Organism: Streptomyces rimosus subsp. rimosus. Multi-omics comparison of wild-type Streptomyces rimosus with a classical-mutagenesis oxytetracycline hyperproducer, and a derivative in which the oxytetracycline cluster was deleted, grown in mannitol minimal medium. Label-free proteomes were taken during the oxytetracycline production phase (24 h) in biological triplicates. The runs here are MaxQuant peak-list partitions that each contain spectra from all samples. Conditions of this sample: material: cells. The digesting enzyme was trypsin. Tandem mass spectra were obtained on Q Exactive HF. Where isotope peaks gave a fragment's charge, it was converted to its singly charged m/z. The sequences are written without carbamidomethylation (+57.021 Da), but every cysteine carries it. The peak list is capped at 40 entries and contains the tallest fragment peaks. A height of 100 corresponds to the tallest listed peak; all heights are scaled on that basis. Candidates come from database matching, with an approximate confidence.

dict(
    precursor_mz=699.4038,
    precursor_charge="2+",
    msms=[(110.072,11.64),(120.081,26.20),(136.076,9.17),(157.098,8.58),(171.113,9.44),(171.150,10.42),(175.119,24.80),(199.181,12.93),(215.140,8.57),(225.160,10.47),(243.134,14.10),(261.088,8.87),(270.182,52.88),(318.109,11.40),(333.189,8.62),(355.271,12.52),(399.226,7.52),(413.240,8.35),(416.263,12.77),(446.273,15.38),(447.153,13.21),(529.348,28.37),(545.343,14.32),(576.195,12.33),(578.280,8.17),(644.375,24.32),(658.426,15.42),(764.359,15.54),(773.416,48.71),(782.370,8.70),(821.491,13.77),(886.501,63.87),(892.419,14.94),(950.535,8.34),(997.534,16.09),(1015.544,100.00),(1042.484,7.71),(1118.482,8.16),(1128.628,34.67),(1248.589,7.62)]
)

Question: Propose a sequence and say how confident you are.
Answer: VGLIELEDIAAVR
Confidence: very strong

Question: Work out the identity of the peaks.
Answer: 1015.544: y9 | 886.501: y8 | 270.182: b3 | 773.416: y7 | 1128.628: y10 | 529.348: y5 | 175.119: y1 | 644.375: y6 | 997.534: y9-H2O | 243.134: internal-IE | 416.263: y4 | 171.113: internal-GL | 157.098: b2 | 215.140: internal-IE-CO | 413.240: internal-GLIE